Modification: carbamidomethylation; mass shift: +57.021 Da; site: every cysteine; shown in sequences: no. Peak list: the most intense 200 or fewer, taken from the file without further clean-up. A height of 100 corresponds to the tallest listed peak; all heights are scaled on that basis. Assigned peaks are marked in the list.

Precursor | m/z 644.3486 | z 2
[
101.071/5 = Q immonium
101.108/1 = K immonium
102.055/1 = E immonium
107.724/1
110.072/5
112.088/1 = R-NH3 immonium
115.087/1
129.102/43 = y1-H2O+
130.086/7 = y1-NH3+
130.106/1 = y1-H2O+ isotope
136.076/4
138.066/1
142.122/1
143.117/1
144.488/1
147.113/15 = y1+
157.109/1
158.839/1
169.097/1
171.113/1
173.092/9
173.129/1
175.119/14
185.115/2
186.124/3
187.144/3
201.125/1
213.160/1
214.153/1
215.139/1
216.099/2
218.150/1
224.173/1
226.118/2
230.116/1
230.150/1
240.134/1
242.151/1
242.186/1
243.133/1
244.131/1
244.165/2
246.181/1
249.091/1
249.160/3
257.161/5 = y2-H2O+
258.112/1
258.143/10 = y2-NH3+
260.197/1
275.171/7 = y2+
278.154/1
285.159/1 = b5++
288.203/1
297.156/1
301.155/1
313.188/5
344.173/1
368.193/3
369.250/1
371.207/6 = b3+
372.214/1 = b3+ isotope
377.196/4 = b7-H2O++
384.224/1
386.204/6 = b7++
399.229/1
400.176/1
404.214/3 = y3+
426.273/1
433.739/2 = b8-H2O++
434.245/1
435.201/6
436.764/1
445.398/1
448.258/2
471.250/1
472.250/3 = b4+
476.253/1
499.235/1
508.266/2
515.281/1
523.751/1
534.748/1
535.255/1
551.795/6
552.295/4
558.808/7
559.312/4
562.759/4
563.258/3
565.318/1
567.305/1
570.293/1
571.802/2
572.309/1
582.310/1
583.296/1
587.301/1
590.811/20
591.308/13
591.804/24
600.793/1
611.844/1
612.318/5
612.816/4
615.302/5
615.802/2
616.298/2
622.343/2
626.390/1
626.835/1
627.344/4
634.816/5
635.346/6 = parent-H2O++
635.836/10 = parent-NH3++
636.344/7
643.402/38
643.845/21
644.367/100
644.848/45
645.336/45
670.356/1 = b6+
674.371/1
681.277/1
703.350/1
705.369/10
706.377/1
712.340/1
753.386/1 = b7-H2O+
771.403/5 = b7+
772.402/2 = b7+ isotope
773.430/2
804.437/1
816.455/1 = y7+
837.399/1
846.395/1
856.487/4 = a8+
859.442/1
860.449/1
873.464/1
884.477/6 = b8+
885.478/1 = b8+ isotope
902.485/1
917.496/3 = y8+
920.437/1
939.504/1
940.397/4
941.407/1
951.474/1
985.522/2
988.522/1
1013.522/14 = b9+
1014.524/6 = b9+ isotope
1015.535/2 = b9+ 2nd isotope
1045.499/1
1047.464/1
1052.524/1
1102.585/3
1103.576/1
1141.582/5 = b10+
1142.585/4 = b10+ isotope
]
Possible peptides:
1. RVDTPTTLEQK (99%)
Mods: none; Chemical formula: C54H94N16O20; Share of listed intensity explained: 27%; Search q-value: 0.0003; Stretches of unproven order: R1-D3

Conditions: For digestion, trypsin was used.